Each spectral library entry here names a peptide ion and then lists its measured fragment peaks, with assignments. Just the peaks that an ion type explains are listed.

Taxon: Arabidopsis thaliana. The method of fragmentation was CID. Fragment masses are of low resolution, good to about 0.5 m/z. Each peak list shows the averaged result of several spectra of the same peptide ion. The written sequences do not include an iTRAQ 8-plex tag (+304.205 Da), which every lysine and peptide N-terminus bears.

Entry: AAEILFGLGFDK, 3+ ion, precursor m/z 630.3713
1. 442.27 (4) y5^2+
2. 451.39 (40) y1
3. 475.43 (11) b6^2+
4. 589.04 (100) b9^2+
5. 802.48 (17) b5
6. 803.53 (6) b5 isotope
7. 883.62 (3) y5
8. 940.71 (5) y6
9. 988.56 (3) b7-18
10. 1006.66 (30) b7
11. 1119.62 (8) b8
ID confidence: near certain

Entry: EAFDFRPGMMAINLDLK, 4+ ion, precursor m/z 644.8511
1. 451.32 (95) y1
2. 535.73 (14) b6^2+
3. 547.37 (9) y2-17
4. 564.34 (37) y2
5. 565.32 (9) y2 isotope
6. 611.19 (15) y8^2+
7. 661.52 (9) y3-18
8. 678.79 (34) b9^2+
9. 679.45 (36) y3
10. 743.84 (24) b10^2+
11. 767.39 (8) b4
12. 779.28 (52) b11^2+
13. 836.05 (73) b12^2+
14. 893.14 (75) b13^2+
15. 1007.15 (100) b15^2+
ID confidence: near certain

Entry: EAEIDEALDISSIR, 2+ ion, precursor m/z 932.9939
1. 462.46 (12) y4
2. 557.36 (9) y5-18
3. 575.47 (100) y5
4. 634.55 (32) b3
5. 747.47 (20) b4
6. 862.58 (73) b5
7. 863.52 (17) b5 isotope
8. 874.61 (49) y8
9. 875.60 (15) y8 isotope
10. 924.07 (35) precursor-18^2+
11. 985.59 (17) y9-18
12. 991.58 (36) b6
13. 1003.59 (63) y9
14. 1004.56 (36) y9 isotope
15. 1062.67 (18) b7
16. 1118.64 (30) y10
17. 1175.54 (17) b8
18. 1231.67 (39) y11
19. 1232.74 (17) y11 isotope
20. 1290.64 (90) b9
21. 1291.60 (42) b9 isotope
22. 1403.74 (17) b10
23. 1431.76 (75) y13
24. 1432.80 (29) y13 isotope
ID confidence: near certain